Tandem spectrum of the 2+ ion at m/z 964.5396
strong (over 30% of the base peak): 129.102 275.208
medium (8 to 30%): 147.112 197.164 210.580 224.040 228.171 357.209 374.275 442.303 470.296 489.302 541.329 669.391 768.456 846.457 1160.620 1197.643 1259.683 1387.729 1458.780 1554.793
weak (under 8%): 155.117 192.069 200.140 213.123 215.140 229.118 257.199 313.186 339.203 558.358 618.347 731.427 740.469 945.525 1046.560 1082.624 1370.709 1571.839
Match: KVEIAQVNTVDIEDVKK (prob. 99%)
Mods: none
Share of listed intensity explained: 86%
Bonds covered: 15 of 16
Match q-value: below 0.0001
Residues the ladder does not order: K1-V2
Explained peaks: y1 (147.112) | y2 (275.208) | y3 (374.275) | y4 (489.302) | y5 (618.347) | y6 (731.427) | y7 (846.457) | y8 (945.525) | y9 (1046.560) | y10 (1160.620) | y11 (1259.683) | y12 (1387.729) | y13 (1458.780) | y14 (1571.839) | b2 (228.171) | b3 (357.209) | b4 (470.296) | b5 (541.329) | b6 (669.391) | b7 (768.456) | b10 (1082.624) | b11 (1197.643) | b14 (1554.793) | y1-18 (129.102) | y2-18 (257.199) | y12-17 (1370.709) | b3-18 (339.203) | a4 (442.303) | a7 (740.469) | internal VE (229.118) | internal IAQ (313.186)

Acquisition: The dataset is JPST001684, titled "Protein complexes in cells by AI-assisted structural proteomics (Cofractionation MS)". organism=Bacillus subtilis subsp. subtilis str. 168. The sample: strain: 168. The enzyme used for digestion was trypsin. What were the spectra measured on? Q Exactive.